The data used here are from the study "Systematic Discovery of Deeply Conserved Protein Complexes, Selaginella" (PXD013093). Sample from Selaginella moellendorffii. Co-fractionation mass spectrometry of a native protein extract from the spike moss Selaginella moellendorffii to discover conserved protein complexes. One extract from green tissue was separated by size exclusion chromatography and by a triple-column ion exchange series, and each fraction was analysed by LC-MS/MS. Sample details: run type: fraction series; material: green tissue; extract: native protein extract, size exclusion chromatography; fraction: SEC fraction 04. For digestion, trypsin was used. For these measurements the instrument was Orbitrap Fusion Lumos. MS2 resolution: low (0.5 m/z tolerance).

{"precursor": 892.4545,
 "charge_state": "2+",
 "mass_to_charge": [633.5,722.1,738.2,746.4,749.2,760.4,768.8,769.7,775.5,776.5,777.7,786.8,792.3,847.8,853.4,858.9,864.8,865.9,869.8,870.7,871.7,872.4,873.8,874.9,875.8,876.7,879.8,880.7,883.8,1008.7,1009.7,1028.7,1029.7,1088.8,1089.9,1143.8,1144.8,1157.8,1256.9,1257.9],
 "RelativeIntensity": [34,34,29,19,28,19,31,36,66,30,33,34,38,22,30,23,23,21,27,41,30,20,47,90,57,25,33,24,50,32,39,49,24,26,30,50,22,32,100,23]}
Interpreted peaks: y13++ 722.1 | y14++ 786.8 | y7 870.7 | precursor-H2O++ 883.8 | y9 1028.7 | y9 13C 1029.7 | y10 1143.8 | y10 13C 1144.8 | b11 1157.8 | y11 1256.9 | y11 13C 1257.9
Best hit: LVESVLDSAKDEYTSK (secure, 99%)
Modifications: none
Calculated mass: 1782.8887 Da
Share of listed intensity explained: 32%
Backbone bonds with an ion: 7 of 15
Protein: Uncharacterized protein (SELMODRAFT_270805, D8RFE7)
Location: 141-156
Precursor neutral mass: 1782.894 Da
Residues the ladder does not order: L1-V2, S4-V5, S8-A9, K10-D11, E12-K16